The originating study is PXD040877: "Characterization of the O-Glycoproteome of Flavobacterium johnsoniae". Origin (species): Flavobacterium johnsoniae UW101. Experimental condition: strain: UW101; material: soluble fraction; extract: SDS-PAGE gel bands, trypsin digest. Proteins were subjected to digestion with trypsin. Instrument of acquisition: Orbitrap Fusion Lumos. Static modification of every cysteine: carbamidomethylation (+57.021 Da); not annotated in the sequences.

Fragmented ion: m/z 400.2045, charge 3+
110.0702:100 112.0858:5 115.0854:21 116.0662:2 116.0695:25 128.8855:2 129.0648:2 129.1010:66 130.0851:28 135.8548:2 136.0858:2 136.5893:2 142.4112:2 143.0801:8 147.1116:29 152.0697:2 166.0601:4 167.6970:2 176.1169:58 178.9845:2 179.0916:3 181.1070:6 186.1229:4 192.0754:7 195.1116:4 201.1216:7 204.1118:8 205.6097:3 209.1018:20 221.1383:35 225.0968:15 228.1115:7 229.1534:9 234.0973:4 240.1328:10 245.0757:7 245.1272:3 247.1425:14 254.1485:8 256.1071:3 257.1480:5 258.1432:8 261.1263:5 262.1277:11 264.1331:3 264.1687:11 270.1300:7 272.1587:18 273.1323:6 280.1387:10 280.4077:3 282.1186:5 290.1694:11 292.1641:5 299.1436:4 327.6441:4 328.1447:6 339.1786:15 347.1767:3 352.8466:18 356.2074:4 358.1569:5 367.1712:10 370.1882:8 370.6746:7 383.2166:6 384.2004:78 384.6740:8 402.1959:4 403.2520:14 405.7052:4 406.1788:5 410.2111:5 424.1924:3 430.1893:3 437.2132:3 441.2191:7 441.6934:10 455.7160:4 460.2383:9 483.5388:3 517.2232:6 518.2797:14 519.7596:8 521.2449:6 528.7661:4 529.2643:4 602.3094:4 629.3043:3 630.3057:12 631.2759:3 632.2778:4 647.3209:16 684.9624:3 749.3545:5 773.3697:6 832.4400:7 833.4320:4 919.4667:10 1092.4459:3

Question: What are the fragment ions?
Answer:
* 147.11 = y1 +K
* 290.17 = y2 +E[Methyl]
* 403.25 = y3 +L
* 518.28 = y4 +D
* 647.32 = y5 +E
* 832.44 = y7 +GK
* 919.47 = y8 +S
* 460.24 = y8++
* 528.77 = y9++ +H
* 352.85 = y9+++
* 143.08 = b2 +AA
* 280.14 = b3 +H
* 367.17 = b4 +S
* 424.19 = b5 +G
* 129.10 = y1-H2O
* 130.09 = y1-NH3
* 272.16 = y2-H2O
* 629.30 = y5-H2O
* 519.76 = y9-H2O++
* 262.13 = b3-H2O
* 406.18 = b5-H2O
* 115.09 = a2
* 339.18 = a4
* 282.12 = internal-HSG
* 358.16 = internal-EDL
* 402.20 = internal-SGKE
* 410.21 = internal-HSGK
* 430.19 = internal-GKED
* 110.07 = imm. H
* 529.26 = y9++ M+1

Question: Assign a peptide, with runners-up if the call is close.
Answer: {"AAHSGKEDLE[Methyl]K": "high, 90%"}